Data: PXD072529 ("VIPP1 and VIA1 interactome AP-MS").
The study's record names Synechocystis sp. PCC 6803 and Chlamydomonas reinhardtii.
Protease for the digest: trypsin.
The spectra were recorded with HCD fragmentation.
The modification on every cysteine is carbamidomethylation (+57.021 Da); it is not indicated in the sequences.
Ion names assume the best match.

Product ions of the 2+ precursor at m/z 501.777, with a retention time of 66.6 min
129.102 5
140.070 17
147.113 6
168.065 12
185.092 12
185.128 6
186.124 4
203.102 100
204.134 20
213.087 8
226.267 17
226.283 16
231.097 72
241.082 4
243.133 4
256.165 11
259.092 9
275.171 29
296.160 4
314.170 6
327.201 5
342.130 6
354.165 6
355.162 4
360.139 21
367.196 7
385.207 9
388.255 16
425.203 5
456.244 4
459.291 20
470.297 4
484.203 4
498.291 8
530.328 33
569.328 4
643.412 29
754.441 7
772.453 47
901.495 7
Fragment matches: 147.11 [y1]; 204.13 [y2]; 275.17 [y3]; 388.26 [y4]; 459.29 [y5]; 530.33 [y6]; 643.41 [y7]; 772.45 [y8]; 901.50 [y9]; 231.10 [b2]; 360.14 [b3]; 129.10 [y1-H2O]; 186.12 [y2-H2O]; 754.44 [y8-H2O]; 213.09 [b2-H2O]; 342.13 [b3-H2O]; 203.10 [a2]; 185.13 [internal-LA]; 241.08 [internal-EE-H2O]; 243.13 [internal-EL]; 256.17 [internal-LAA]; 259.09 [internal-EE]; 296.16 [internal-ELA-H2O]; 314.17 [internal-ELA]; 327.20 [internal-AALA]; 385.21 [internal-ELAA]
ID: TEELAALAGK (confidence 99%)
Elemental formula: C43H75N11O16 | Monoisotopic mass: 1001.5393 Da | Intensity explained: 80% | Bonds covered: 9 of 9 | Precursor neutral mass: 1001.539 Da | Residues whose order the peaks leave open: none